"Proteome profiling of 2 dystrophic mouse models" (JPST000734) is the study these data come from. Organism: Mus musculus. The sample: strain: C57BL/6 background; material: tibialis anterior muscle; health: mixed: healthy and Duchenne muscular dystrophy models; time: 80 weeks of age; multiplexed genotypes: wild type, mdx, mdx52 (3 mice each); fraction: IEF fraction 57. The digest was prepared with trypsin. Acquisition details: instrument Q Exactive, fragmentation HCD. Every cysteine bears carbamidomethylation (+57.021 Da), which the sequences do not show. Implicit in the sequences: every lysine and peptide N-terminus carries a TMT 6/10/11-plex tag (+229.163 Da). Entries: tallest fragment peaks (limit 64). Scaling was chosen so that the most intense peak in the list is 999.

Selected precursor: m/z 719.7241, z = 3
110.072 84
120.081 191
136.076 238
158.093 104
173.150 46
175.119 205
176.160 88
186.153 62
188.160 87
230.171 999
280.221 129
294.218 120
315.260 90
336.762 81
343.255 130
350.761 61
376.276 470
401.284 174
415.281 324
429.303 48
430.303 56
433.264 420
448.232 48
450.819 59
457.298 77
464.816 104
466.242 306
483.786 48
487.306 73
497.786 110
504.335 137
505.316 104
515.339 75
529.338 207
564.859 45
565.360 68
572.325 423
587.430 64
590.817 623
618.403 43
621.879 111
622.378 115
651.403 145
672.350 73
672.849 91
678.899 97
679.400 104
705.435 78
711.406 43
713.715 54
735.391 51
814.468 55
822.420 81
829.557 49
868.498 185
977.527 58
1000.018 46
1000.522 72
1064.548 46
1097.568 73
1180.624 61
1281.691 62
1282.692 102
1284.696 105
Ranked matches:
1. KYDEADYYFQK (confidence 0.99)
Elemental formula: C93[13C]12H152N17[15N]3O28; Backbone bonds with an ion: 8 of 10; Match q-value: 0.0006; From protein: Interferon-induced protein with tetratricopeptide repeats 2 (Ifit2, Q64112); Species: Mus musculus; Residues whose order the peaks leave open: Y2-D3, A5-D6
Assignments: 230.171 whole tag, 590.817 b(6)++, 376.276 y(1), 433.264 b(3)++, 136.076 immonium Y, 120.081 immonium F, 651.403 y(3), 504.335 y(2), 294.218 b(1)++, 497.786 b(4)++, 672.849 b(7)++ isotope, 487.306 y(2)-NH3, 672.350 b(7)++, 587.430 b(1), 1180.624 b(6), 977.527 y(5), 814.468 y(4), 713.715 parent-H2O+++